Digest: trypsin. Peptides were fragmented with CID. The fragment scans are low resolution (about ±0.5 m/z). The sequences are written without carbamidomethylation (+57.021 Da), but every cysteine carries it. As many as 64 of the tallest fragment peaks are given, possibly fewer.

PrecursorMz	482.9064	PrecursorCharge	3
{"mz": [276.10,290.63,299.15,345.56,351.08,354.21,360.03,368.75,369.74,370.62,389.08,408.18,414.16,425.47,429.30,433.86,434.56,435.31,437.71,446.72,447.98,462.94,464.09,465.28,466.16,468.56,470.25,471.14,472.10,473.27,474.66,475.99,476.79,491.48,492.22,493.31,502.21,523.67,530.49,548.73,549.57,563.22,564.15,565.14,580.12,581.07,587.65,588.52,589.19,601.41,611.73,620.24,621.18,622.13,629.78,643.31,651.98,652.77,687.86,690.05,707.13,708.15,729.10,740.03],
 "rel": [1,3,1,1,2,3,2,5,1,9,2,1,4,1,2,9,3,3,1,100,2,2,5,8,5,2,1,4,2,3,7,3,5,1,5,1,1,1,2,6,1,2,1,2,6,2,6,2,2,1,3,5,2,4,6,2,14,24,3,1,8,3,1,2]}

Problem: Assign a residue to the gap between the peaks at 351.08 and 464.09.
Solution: It works out to 113.01, which fits leucine or isoleucine (L/I) (residue mass 113.08).

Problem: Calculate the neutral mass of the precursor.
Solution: With 1.00728 as the proton mass, (m/z − 1.00728) × 3 = 1445.697 Da.

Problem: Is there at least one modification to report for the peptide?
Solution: No, none to report.

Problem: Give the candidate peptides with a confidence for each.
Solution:
* HVEDVCSGVIFGK, probability 0.99

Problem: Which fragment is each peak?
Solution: y3 = 351.08 | y4 = 464.09 | y6 = 620.24 | y7 = 707.13 | b5 = 580.12 | b6(2+) = 370.62 | b8-H2O(2+) or y8(2+) = 433.86 | b5 isotope = 581.07 | y6 isotope = 621.18 | y7 isotope = 708.15

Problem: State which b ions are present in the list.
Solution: b5 and b6.

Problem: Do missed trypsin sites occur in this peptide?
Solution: No site was missed.

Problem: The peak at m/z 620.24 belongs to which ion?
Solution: The peak at m/z 620.24 belongs to y6, i.e. the last 6 residues (GVIFGK), charge 1+.